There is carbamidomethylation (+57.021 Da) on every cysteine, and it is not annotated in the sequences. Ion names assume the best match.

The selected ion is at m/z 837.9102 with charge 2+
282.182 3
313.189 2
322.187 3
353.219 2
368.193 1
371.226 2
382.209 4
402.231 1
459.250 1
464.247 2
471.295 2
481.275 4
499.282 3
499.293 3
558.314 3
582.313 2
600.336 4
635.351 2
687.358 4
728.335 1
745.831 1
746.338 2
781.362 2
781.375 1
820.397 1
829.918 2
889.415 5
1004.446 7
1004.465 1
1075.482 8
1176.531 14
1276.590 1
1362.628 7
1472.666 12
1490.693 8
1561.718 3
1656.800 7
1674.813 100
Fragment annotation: b3 313.19, y2 322.19, b4-H2O 382.21, y3 459.25, a5 471.30, b5-H2O 481.28, b5 499.28, y4 558.31, b6 600.34, y5 687.36, y14²⁺ 781.36, y7 889.42, y8 1004.45, y9 1075.48, y10 1176.53, y12 1362.63, y13-H2O 1472.67, y13 1490.69, y14 1561.72, prec 1674.81
Possible peptides:
1) LAQSVTADSDEVHFR (0.99)
Chemical formula: C71H111N21O26
Calculated monoisotopic mass: 1673.8009 Da
Precursor mass error: +2.9 ppm
Backbone bonds with an ion: 11 of 14
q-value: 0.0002

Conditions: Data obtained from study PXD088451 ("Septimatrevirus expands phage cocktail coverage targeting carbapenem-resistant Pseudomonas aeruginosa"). Septimatrevirus and Pbunavirus phages were isolated and characterized for host range against carbapenem-resistant Pseudomonas aeruginosa, cytotoxicity and cocktail stability. Proteomics was used to characterize a purified phage preparation (virion proteins); a single run is deposited. Proteins were digested with trypsin. The experiment used timsTOF HT as its mass spectrometer.